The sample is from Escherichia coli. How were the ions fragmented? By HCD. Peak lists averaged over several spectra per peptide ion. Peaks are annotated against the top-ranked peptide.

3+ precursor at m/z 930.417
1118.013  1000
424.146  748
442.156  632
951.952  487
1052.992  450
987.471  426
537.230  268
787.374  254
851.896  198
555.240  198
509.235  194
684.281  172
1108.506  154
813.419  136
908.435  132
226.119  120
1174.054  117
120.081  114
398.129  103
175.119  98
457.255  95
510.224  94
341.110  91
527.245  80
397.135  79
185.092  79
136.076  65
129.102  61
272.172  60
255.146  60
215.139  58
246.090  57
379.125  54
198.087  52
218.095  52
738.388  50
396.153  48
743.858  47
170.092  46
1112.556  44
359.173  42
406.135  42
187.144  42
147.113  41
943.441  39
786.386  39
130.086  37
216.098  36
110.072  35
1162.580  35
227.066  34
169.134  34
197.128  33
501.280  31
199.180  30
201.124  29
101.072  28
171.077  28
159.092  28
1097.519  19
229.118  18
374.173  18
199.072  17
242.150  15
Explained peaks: 175.12 (y1 +R), 272.17 (y2 +P), 457.26 (y4 +NA), 813.42 (y7 +LNE), 743.86 (y12 2+), 787.37 (y13 2+ +S), 851.90 (y14 2+ +E), 908.44 (y15 2+ +L), 951.95 (y16 2+ +S), 987.47 (y17 2+ +A), 1052.99 (y18 2+ +M), 1174.05 (y20 2+ +IE), 227.07 (b2 +Q[Gln->pyro-Glu]D), 255.15 (y2-NH3), 943.44 (y16-NH3 2+), 1108.51 (y19-H2O 2+), 199.07 (a2), 374.17 (IEM internal)
Peptide call: Q[Gln->pyro-Glu]DN[Deamidated]TIEMASLESC[Carbamidomethyl]IREDLNENAPR (prob. 0.99)
Modified residues: cyclisation to pyroglutamate on Q1, deamidation on N3 and carbamidomethylation on C13; Elemental formula: C112H181N33O46S2; Source protein: Glutamine--tRNA ligase (glnS, P00962); Residues whose order the peaks leave open: Q1-D2, N3-T4, I5-E6, C13-D17, L18-E20, N21-A22